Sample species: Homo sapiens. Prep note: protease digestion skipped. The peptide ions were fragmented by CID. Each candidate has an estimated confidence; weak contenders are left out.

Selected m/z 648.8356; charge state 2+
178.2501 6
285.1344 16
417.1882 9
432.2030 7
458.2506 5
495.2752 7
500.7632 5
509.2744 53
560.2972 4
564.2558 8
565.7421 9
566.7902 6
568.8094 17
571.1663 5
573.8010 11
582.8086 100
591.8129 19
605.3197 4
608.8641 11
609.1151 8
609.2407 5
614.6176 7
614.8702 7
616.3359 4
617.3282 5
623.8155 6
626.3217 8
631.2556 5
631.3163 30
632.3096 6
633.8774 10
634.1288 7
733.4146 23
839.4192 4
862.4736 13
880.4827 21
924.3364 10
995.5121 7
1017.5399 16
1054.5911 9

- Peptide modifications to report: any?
  No modification to report.

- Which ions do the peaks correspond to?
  {"417.1882": "y3 +HFN", "564.2558": "y4 +F", "839.4192": "y6 +FK", "995.5121": "y7 +R", "458.2506": "b4", "605.3197": "b5 +F", "733.4146": "b6 +K", "880.4827": "b7 +F", "1017.5399": "b8 +H", "509.2744": "b8(2+)", "582.8086": "b9(2+) +F", "862.4736": "b7-H2O", "500.7632": "b8-NH3(2+)", "573.8010": "b9-H2O(2+)", "285.1344": "int(FH)", "432.2030": "int(FHF)", "560.2972": "int(FKFH)"}

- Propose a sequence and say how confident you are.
  GPFRFKFHFN (confident)

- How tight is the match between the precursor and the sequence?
  Computed m/z 648.8355, giving +0.2 ppm error.

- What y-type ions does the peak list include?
  y3, y4, y6 and y7.

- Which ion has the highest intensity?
  m/z 582.8086 is identified as b9(2+), representing the first 9 residues (GPFRFKFHF), charge 2+.

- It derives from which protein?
  DnaJ homolog subfamily C member 3 (DNAJC3, Q13217), residues 495 to 504.